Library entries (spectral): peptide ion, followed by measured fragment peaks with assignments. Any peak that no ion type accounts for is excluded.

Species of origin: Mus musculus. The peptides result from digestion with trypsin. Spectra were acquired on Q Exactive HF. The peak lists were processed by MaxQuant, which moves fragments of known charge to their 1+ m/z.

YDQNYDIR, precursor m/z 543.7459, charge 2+
BEGIN PEAKS
158.09: 2 (y1-NH3)
175.12: 21 (y1)
244.09: 4 (internal-DQ)
251.10: 19 (a2)
279.10: 12 (b2)
288.20: 100 (y2)
395.70: 11 (y6-H2O^2)
403.23: 14 (y3)
407.16: 4 (b3)
503.19: 3 (b4-H2O)
566.29: 17 (y4)
680.34: 29 (y5)
790.38: 2 (y6-H2O)
791.37: 22 (y6-NH3)
808.40: 42 (y6)
923.42: 41 (y7)
END PEAKS
Certainty: confident

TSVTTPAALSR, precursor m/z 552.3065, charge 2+
BEGIN PEAKS
159.11: 3 (internal-SV-CO)
161.09: 8 (a2)
171.08: 7 (b2-H2O)
175.12: 15 (y1)
185.09: 4 (internal-TT-H2O)
187.11: 2 (internal-SV)
189.09: 18 (b2)
201.12: 8 (internal-VT)
203.10: 2 (internal-TT)
240.13: 3 (internal-PAA)
270.15: 22 (b3-H2O)
349.20: 5 (y7-H2O^2)
389.20: 2 (b4)
472.24: 2 (b5-H2O)
517.31: 3 (y5)
614.36: 100 (y6)
715.41: 26 (y7)
816.46: 78 (y8)
915.53: 20 (y9)
END PEAKS
Certainty: confident